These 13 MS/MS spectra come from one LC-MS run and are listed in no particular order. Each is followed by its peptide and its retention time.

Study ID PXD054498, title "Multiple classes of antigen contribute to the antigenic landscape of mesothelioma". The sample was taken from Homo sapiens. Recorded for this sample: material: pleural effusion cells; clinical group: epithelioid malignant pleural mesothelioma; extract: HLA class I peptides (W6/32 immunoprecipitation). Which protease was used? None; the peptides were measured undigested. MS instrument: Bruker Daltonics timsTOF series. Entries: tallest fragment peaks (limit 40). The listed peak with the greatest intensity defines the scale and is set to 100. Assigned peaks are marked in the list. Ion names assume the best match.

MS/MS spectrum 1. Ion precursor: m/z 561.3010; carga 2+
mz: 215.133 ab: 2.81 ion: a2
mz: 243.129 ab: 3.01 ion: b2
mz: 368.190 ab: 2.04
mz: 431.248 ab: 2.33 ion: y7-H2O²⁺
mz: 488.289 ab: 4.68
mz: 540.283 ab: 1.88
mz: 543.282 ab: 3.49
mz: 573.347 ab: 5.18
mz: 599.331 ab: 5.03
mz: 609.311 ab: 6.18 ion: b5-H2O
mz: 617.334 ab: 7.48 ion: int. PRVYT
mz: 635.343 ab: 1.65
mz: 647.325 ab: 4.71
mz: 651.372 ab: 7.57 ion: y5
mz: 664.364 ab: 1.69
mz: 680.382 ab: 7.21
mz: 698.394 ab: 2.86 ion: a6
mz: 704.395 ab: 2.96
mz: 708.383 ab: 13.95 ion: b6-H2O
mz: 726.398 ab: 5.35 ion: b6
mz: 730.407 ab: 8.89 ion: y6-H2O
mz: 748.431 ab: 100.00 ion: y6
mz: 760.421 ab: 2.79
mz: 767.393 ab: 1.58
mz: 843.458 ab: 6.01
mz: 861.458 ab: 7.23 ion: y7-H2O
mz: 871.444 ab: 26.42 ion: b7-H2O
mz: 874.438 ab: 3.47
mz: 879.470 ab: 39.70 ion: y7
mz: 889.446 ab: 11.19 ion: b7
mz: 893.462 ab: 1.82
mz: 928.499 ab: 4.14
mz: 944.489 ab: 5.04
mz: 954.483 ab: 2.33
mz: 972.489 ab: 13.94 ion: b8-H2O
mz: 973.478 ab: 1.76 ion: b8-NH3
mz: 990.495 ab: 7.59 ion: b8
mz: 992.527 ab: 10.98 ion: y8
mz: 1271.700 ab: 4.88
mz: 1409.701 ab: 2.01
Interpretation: ELMPRVYTL [0.99]
Elution time: 38.7 minutes

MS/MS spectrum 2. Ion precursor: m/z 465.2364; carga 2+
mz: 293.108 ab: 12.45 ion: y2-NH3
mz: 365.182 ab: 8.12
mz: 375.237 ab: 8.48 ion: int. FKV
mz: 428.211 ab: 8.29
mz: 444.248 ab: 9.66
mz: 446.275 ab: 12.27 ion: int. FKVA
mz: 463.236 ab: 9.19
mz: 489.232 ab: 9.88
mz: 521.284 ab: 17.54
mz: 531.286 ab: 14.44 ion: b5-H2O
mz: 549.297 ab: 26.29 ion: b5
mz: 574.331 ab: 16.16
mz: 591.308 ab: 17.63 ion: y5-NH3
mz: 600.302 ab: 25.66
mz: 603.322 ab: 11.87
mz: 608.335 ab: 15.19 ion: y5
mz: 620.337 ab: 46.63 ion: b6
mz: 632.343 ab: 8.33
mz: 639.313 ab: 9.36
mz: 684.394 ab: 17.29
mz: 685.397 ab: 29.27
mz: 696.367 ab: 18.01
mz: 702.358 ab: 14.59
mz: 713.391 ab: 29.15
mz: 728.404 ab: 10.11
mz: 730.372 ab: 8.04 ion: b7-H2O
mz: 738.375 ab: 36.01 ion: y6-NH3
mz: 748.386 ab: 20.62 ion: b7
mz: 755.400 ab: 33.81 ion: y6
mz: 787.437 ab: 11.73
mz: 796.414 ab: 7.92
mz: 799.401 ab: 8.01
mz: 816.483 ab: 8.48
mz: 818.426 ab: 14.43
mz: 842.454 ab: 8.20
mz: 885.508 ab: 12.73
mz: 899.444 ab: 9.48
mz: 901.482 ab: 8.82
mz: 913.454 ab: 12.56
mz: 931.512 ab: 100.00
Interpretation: SSFKVAQY [0.99]
Elution time: 17.1 minutes

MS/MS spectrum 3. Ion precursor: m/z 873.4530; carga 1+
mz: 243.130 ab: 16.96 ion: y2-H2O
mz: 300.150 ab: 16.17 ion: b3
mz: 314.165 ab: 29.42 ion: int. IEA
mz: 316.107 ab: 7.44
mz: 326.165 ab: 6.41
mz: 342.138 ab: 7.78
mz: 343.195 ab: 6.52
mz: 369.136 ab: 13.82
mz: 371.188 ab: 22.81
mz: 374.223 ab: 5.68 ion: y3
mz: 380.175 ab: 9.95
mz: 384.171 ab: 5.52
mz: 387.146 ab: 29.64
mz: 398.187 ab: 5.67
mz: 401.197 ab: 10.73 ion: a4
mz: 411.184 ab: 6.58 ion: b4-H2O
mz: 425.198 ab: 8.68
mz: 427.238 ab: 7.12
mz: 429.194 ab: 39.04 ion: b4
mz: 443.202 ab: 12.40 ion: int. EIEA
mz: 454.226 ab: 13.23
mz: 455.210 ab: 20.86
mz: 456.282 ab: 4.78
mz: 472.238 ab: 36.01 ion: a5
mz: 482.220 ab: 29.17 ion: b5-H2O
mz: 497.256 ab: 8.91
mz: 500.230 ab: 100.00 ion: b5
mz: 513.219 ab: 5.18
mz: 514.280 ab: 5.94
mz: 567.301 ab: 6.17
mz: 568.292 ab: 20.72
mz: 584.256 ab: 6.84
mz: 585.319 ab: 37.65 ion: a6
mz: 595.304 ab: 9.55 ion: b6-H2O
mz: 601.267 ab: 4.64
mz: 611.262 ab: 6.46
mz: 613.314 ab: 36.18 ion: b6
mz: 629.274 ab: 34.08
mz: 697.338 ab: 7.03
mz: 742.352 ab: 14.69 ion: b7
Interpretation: GEIEAIEL [0.95]
Elution time: 40.6 minutes

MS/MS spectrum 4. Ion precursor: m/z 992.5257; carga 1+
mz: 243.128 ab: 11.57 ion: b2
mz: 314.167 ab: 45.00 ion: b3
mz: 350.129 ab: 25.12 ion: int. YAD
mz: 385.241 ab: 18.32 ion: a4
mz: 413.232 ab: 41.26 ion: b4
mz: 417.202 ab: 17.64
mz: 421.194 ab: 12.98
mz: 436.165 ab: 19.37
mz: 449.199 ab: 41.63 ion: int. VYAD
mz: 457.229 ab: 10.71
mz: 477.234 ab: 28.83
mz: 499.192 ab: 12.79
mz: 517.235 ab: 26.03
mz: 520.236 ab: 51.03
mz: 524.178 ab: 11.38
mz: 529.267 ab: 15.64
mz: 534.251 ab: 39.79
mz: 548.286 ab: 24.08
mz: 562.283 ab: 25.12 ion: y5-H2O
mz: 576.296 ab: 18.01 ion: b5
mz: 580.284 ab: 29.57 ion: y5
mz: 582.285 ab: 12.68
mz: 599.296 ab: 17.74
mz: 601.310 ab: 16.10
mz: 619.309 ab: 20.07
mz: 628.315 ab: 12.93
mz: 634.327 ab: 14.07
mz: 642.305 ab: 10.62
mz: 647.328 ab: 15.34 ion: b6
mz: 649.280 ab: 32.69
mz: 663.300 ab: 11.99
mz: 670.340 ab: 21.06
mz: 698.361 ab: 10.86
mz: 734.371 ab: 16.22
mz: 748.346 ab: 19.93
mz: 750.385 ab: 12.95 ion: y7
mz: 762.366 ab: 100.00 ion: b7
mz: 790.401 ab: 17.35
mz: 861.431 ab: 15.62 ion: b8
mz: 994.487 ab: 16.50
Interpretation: IEAVYADVL [0.99]
Elution time: 43.8 minutes

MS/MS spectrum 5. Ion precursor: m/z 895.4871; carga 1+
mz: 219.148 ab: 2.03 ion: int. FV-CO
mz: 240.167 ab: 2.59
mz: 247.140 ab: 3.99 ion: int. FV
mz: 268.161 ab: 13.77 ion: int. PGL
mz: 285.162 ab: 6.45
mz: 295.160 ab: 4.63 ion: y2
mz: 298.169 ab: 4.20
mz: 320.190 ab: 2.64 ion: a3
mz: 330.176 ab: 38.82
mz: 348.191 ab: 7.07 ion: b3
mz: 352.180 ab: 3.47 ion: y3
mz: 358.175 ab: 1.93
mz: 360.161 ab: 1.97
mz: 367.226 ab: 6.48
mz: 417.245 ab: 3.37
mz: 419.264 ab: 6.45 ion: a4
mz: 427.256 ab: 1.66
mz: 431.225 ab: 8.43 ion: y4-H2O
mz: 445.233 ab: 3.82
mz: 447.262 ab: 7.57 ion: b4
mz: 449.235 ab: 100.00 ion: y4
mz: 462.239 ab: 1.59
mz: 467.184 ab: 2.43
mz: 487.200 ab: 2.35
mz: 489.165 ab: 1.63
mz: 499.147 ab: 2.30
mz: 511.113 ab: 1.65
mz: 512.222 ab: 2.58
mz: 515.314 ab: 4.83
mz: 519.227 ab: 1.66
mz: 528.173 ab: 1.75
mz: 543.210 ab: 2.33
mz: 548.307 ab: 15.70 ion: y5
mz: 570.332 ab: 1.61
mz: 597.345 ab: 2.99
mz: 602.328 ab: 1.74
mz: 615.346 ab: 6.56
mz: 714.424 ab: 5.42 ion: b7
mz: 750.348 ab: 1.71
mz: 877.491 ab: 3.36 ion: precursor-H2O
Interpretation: VTFVPGLY [0.99]
Elution time: 48.0 minutes

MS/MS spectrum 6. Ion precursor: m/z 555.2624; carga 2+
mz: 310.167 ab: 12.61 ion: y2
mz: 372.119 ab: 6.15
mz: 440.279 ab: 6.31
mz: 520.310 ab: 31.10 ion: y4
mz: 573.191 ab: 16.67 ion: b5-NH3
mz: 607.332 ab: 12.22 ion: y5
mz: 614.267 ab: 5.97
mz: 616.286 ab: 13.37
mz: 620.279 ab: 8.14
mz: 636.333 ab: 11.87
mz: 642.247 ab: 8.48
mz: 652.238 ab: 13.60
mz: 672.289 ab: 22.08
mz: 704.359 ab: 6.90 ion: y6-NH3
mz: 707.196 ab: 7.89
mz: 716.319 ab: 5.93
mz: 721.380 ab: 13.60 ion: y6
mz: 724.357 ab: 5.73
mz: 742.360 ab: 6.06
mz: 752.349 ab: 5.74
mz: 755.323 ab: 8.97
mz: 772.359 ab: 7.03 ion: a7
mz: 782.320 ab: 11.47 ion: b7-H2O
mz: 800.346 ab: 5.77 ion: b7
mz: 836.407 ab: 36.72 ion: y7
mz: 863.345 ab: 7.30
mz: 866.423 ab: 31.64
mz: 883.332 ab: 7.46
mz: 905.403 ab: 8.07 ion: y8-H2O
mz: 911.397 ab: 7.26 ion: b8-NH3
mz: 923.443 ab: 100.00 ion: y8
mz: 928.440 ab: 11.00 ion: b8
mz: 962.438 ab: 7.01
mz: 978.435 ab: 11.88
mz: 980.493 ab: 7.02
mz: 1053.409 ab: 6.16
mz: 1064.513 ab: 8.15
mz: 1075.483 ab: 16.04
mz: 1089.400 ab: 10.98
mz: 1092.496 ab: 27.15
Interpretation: WSDNSPLKY [0.99]
Elution time: 23.3 minutes

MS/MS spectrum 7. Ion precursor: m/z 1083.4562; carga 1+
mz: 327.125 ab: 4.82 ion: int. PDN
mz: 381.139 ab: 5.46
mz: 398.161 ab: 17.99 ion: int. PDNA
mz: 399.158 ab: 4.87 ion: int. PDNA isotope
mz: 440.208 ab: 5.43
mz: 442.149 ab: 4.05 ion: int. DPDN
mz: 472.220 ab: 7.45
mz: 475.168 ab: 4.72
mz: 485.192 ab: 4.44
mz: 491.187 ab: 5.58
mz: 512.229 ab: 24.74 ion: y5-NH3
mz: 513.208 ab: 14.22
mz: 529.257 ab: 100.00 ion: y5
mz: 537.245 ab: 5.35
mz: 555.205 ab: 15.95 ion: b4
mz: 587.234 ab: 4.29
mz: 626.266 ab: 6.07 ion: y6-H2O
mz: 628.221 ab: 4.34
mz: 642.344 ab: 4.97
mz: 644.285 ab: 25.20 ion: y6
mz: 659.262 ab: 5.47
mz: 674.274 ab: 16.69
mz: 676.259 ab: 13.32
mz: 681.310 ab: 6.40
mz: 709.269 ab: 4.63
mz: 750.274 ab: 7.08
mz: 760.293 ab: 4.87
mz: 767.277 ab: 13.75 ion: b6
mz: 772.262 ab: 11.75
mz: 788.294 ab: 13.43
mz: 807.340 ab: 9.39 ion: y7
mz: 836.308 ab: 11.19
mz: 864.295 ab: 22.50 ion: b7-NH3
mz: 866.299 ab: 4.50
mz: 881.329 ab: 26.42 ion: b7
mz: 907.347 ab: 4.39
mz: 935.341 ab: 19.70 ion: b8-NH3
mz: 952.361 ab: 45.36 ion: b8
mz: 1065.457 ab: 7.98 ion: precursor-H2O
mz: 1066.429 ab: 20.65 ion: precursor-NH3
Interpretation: FEYDPDNAL [0.99]
Elution time: 32.1 minutes

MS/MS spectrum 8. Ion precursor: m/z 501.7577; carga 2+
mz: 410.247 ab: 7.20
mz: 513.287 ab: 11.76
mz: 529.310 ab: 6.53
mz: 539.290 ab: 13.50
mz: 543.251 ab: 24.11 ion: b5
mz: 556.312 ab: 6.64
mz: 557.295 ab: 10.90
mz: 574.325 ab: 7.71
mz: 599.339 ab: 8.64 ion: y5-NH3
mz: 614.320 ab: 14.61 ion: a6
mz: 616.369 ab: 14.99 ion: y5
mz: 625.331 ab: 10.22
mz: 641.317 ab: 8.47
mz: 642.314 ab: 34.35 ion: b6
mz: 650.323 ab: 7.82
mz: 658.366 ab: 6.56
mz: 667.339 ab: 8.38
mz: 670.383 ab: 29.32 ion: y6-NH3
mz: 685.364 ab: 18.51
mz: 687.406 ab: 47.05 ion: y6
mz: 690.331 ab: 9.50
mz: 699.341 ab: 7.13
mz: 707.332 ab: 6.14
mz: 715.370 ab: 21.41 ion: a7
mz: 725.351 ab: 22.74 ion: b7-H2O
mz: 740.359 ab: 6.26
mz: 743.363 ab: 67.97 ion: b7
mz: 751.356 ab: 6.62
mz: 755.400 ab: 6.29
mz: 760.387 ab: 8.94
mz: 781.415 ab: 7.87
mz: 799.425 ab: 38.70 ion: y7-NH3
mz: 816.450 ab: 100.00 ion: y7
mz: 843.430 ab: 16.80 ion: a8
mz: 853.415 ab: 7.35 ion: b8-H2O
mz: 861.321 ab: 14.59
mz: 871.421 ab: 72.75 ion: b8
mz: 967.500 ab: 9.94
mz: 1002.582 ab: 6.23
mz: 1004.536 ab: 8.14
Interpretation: GEEARVTQL [0.99]
Elution time: 14.8 minutes

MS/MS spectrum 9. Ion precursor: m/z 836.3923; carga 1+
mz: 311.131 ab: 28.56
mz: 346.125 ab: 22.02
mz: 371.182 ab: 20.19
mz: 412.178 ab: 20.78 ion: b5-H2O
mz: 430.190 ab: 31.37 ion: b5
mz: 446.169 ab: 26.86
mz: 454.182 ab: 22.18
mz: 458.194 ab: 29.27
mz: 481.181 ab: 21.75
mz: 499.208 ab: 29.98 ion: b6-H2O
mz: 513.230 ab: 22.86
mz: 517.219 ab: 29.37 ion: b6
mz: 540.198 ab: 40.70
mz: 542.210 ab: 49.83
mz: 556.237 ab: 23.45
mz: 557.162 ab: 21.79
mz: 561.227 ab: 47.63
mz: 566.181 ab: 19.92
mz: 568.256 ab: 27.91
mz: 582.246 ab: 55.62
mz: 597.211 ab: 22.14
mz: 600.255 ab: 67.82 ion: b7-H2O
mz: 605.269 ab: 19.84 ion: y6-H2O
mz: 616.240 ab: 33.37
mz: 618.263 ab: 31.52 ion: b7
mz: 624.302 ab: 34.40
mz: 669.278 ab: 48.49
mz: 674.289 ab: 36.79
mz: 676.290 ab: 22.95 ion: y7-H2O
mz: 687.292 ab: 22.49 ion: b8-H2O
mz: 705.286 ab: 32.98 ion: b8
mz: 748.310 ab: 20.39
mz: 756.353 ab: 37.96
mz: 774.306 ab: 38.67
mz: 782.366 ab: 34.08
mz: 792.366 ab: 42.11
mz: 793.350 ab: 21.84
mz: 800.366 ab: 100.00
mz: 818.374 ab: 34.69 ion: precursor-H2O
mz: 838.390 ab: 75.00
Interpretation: AAAESSTSL [0.98]
Elution time: 10.6 minutes

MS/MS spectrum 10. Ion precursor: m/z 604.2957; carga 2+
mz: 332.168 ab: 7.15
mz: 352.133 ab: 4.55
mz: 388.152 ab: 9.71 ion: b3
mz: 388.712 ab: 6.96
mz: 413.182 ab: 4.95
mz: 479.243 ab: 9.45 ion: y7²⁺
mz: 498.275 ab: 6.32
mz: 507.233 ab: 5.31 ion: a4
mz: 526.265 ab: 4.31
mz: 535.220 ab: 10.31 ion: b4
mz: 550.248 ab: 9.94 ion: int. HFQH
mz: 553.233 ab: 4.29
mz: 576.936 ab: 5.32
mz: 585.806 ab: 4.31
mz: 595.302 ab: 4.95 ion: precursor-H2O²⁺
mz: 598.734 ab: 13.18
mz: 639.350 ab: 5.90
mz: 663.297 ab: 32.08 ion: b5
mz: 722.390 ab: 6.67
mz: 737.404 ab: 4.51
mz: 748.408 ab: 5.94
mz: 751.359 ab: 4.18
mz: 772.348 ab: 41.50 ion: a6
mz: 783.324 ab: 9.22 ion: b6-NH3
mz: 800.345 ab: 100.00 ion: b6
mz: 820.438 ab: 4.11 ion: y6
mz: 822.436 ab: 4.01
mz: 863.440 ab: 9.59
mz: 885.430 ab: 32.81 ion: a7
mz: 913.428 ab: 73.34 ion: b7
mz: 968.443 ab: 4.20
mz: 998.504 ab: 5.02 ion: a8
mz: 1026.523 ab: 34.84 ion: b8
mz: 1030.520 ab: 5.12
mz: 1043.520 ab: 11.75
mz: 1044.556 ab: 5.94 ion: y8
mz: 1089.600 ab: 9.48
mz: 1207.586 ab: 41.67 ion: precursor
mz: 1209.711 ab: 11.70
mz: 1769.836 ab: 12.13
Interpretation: YSHFQHLLY [0.99]
Elution time: 28.1 minutes

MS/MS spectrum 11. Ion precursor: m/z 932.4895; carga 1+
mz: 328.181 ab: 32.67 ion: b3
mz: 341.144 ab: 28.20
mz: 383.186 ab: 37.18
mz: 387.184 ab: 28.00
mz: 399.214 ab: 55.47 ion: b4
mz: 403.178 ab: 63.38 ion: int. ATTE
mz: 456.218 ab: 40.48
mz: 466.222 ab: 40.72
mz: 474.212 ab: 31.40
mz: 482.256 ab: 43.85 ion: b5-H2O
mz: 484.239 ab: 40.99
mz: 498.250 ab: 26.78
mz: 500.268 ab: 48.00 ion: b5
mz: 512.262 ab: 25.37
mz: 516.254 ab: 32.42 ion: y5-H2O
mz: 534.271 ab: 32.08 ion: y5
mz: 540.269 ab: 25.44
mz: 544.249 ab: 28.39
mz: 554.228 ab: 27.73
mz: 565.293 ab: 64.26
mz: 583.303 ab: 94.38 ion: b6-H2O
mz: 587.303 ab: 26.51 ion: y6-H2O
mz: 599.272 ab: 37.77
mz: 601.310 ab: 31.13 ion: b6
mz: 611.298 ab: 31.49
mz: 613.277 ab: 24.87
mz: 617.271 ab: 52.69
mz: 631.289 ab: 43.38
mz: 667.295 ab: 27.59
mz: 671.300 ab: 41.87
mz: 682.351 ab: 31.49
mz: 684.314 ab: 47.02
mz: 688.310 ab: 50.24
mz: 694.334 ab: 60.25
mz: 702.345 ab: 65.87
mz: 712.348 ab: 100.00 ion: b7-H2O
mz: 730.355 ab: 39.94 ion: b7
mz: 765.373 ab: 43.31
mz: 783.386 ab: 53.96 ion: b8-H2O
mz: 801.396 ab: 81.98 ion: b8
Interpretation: VDIATTEAL [0.99]
Elution time: 29.8 minutes

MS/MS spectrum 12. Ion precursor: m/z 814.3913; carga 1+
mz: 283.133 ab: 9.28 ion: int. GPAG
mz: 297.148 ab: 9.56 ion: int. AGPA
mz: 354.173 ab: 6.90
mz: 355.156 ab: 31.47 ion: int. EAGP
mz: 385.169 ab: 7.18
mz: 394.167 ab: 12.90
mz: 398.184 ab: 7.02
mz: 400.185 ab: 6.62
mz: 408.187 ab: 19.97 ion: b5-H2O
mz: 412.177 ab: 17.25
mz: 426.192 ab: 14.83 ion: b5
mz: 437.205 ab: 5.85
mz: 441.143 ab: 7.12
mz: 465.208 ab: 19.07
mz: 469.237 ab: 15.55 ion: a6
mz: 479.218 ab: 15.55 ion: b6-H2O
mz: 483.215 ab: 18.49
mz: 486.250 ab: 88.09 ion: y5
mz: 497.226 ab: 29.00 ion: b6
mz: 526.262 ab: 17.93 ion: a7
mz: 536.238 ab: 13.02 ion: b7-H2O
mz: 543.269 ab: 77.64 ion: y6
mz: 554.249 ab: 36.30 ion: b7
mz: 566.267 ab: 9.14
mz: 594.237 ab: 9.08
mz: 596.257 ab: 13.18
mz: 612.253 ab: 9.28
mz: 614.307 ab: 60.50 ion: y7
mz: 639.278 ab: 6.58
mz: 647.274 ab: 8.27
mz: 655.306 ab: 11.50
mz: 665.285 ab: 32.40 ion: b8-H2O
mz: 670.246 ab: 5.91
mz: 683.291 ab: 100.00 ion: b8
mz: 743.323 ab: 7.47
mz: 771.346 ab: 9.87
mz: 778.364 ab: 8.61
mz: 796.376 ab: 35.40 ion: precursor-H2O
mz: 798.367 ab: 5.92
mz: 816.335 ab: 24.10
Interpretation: AEAGPAGEL [0.85]; alternatively AEAPGGEAL [0.10]
Another sequence also explains some of the peaks.
Elution time: 17.8 minutes

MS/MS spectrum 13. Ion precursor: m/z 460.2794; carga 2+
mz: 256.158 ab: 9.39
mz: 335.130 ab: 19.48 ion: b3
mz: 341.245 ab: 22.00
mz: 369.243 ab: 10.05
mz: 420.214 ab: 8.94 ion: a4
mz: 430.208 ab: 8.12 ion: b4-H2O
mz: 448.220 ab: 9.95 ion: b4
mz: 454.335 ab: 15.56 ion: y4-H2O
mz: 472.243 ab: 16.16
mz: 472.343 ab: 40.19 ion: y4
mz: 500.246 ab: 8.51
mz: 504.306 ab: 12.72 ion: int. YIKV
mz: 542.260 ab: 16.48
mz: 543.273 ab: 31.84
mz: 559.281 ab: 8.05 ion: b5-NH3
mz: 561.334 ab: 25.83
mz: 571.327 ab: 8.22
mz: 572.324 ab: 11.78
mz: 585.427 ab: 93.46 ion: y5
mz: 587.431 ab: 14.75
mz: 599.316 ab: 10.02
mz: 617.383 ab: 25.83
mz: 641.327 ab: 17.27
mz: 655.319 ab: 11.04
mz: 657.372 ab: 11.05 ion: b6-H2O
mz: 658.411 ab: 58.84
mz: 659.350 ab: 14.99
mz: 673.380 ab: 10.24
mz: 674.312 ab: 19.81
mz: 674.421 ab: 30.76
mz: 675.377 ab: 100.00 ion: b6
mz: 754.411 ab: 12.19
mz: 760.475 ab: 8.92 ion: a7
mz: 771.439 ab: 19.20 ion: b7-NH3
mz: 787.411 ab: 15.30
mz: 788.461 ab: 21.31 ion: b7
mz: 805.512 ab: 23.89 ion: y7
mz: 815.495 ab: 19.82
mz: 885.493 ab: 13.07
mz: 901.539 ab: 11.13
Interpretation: NGYIKVLL [0.99]
Elution time: 38.9 minutes